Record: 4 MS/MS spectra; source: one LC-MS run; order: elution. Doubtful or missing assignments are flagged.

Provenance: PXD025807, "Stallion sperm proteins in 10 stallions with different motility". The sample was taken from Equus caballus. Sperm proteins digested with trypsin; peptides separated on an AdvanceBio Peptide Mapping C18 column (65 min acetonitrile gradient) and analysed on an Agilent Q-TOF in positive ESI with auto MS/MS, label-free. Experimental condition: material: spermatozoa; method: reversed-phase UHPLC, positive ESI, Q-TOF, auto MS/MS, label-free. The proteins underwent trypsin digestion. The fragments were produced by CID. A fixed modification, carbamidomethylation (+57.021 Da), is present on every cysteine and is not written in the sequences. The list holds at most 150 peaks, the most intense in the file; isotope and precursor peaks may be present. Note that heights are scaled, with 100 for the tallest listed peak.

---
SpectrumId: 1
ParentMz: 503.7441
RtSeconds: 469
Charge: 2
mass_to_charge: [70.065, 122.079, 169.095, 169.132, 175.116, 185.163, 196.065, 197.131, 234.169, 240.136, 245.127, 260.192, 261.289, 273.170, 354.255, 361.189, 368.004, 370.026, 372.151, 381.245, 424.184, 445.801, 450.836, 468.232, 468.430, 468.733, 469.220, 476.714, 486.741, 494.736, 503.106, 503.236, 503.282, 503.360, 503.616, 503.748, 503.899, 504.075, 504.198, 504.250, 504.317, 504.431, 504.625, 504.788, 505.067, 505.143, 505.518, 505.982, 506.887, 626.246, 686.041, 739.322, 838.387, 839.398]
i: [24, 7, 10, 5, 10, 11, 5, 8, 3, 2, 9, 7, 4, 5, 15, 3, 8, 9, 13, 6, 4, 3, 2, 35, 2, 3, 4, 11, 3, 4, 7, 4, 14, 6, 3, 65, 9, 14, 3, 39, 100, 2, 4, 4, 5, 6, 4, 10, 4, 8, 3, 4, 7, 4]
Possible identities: unassigned

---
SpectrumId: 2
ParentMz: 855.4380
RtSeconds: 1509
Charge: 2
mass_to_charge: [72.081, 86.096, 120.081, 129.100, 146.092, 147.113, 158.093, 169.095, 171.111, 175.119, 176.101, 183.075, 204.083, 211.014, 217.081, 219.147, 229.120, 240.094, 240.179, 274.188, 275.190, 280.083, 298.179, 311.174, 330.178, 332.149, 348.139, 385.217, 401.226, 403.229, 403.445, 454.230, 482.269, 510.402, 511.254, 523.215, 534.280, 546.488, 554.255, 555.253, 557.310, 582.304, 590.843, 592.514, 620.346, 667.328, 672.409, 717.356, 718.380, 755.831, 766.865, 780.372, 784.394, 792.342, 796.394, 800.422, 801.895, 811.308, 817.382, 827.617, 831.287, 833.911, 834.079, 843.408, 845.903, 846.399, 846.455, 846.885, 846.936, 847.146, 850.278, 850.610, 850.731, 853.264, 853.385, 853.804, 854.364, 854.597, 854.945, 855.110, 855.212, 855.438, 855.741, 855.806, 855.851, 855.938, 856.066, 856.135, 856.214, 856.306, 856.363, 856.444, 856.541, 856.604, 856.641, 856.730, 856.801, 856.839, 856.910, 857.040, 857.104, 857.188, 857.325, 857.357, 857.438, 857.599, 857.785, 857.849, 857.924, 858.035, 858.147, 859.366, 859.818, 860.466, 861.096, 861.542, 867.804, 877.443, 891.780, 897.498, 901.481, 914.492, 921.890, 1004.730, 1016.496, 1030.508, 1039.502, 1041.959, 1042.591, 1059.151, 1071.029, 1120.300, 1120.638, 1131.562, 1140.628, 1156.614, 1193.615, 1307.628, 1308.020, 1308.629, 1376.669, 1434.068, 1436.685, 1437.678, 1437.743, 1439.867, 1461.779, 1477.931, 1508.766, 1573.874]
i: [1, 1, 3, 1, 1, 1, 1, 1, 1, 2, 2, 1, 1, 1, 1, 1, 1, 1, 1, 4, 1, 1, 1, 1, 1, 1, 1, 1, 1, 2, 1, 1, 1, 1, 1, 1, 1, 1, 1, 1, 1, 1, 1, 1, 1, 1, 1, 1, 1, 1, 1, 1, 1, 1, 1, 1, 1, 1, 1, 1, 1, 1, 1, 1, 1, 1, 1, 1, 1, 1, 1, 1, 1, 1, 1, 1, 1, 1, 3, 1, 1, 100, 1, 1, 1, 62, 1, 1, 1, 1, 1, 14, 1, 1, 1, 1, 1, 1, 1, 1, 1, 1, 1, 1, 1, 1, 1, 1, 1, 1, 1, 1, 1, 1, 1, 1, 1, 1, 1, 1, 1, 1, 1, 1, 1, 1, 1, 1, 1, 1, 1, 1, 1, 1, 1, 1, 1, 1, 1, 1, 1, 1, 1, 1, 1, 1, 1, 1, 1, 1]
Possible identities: none found

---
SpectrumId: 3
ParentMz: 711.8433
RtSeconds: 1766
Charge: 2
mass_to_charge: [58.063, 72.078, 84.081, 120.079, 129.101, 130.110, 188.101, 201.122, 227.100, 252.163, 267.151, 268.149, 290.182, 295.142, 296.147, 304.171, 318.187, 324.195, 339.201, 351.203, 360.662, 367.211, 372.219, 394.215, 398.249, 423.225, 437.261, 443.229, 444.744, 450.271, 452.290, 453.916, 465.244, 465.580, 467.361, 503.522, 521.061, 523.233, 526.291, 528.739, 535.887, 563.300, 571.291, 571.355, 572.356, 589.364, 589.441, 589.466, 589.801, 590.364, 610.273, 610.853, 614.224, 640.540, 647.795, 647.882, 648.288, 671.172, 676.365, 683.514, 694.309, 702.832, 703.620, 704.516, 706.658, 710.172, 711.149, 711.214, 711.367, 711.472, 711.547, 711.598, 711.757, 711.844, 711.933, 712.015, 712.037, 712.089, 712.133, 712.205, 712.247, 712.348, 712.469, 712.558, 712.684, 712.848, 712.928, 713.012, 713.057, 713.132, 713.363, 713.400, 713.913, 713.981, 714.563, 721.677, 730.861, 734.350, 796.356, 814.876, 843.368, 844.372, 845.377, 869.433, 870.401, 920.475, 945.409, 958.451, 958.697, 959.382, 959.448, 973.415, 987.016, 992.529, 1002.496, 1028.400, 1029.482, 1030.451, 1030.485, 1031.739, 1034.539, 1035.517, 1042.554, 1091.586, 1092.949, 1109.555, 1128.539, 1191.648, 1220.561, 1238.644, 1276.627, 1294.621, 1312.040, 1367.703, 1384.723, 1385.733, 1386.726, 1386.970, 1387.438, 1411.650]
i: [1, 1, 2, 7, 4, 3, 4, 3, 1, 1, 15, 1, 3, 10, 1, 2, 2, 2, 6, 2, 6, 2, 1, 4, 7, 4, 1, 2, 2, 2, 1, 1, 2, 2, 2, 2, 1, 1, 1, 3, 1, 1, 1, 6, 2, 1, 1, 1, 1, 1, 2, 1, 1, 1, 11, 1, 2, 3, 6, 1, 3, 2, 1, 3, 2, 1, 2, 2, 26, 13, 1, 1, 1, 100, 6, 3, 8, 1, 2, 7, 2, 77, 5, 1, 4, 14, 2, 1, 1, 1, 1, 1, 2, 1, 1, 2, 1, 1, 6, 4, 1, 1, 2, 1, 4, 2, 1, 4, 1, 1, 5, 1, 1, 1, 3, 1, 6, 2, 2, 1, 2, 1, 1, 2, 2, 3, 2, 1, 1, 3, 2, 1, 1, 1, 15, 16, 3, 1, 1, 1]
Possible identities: no peptide assigned

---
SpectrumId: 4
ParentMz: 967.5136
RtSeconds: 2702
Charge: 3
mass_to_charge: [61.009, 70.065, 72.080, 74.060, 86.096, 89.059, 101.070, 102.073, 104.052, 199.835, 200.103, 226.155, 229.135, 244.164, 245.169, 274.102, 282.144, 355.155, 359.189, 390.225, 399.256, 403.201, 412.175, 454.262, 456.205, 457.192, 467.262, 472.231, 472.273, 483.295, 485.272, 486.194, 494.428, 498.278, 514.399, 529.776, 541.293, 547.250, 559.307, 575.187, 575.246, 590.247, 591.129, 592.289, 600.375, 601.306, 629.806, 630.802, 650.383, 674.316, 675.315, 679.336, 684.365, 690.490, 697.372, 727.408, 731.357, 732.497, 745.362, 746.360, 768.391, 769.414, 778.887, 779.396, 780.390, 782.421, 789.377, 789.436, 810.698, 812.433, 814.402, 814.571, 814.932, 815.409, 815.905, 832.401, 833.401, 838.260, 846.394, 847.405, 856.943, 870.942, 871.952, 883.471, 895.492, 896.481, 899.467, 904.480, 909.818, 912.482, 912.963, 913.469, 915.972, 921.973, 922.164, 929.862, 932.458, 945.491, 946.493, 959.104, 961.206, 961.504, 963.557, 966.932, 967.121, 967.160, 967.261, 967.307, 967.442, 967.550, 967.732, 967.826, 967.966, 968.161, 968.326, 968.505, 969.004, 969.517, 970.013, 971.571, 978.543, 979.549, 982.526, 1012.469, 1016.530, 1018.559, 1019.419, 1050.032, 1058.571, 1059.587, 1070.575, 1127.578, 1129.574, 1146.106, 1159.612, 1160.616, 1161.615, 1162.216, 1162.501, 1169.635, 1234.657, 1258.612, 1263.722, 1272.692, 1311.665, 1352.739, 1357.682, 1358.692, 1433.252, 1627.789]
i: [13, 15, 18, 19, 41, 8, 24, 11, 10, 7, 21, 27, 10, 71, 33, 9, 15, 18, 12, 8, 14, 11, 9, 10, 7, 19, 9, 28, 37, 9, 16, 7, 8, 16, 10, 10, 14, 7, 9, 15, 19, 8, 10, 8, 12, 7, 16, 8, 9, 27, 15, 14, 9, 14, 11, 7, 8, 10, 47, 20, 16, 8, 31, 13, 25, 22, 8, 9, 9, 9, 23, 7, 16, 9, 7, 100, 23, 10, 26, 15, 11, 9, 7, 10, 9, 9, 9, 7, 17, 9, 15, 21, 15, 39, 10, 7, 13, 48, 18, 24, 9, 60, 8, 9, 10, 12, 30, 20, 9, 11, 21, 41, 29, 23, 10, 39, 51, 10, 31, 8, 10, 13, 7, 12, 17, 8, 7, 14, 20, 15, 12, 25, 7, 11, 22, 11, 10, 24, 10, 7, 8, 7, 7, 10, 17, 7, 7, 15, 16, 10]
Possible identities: unassigned